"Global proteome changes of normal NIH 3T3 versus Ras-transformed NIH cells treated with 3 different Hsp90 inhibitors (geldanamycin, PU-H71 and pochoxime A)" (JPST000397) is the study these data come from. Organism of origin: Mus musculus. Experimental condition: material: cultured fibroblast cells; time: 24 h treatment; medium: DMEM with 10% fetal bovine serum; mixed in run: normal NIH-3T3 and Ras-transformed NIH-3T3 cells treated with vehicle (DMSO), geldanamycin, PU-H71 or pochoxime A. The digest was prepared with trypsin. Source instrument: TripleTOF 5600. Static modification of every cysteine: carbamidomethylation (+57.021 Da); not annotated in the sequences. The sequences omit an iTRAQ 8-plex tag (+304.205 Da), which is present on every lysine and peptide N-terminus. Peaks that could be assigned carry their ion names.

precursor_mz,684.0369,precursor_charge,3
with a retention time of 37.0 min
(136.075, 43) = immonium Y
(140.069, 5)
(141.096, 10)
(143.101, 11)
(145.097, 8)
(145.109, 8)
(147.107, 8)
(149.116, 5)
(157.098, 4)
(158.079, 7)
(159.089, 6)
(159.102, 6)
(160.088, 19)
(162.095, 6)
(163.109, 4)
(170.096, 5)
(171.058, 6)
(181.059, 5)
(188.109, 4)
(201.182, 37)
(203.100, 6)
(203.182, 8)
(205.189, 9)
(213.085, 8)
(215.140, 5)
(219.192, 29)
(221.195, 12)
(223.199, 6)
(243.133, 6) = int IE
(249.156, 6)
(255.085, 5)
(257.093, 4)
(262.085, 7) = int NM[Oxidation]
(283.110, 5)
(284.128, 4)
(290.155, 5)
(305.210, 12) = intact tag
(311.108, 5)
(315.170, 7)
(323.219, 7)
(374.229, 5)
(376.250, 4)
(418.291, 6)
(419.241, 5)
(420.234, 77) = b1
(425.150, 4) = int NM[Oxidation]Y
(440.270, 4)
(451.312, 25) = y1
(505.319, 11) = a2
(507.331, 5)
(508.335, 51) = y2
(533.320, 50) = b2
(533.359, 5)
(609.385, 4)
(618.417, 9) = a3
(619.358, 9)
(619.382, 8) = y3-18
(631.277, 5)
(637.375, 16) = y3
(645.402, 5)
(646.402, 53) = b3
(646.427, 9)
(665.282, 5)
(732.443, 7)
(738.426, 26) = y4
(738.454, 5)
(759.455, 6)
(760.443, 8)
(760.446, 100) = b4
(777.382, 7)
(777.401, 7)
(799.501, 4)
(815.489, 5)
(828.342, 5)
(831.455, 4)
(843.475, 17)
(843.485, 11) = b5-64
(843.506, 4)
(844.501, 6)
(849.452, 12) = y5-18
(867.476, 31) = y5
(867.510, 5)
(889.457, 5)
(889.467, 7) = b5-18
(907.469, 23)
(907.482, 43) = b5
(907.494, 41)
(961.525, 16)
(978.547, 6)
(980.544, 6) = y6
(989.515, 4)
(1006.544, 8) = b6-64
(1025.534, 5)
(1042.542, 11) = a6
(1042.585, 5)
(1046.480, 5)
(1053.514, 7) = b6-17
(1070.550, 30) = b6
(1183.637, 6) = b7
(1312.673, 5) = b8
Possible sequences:
- DLLNM[Oxidation]YIETEGK	firm
Modified residues: oxidation on M5; Formula: C76[13C]14H148N20[15N]2O29S; Calculated mass: 2049.0914 Da; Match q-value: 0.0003; Taxon: Mus musculus; Residues the ladder does not order: none